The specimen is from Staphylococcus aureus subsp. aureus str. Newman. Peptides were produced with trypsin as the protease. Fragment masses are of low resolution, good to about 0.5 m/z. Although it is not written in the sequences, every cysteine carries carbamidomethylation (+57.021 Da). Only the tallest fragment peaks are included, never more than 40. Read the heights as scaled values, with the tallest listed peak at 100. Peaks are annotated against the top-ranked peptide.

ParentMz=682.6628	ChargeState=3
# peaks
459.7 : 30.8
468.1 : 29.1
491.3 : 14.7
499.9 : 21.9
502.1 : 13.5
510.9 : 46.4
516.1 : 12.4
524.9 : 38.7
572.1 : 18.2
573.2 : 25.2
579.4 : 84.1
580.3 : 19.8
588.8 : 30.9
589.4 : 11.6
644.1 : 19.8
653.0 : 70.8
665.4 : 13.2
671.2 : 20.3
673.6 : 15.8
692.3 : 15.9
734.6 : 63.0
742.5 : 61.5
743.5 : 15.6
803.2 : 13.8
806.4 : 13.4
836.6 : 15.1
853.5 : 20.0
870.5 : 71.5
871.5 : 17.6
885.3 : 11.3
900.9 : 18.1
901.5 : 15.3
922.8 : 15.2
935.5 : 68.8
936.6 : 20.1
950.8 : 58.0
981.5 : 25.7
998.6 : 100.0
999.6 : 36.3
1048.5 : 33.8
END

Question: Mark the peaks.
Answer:
- b8^2, 468.1
- y8^2, 499.9
- b9^2, 524.9
- y5, 579.4
- y5 M+1, 580.3
- b10^2, 588.8
- b11^2, 653.0
- b6, 692.3
- b12^2, 734.6
- y6, 742.5
- y6 M+1, 743.5
- b7, 806.4
- b14^2, 836.6
- y7, 870.5
- y7 M+1, 871.5
- b15^2, 900.9
- y15^2, 922.8
- b8, 935.5
- b8 M+1, 936.6
- b16^2, 950.8
- y8-17, 981.5
- y8, 998.6
- y8 M+1, 999.6
- b9, 1048.5

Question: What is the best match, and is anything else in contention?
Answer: AMDRFANEIQQYGFEVK
Confidence: secure

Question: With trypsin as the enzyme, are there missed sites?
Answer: Yes: after R4 (1 in all).

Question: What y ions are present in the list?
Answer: y5, y6, y7, y8 and y15.

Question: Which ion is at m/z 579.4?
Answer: Ion y5 is the peak at m/z 579.4: the last 5 residues (GFEVK), charge 1+.

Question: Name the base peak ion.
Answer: Identity of m/z 998.6: y8 - the last 8 residues (QQYGFEVK), charge 1+.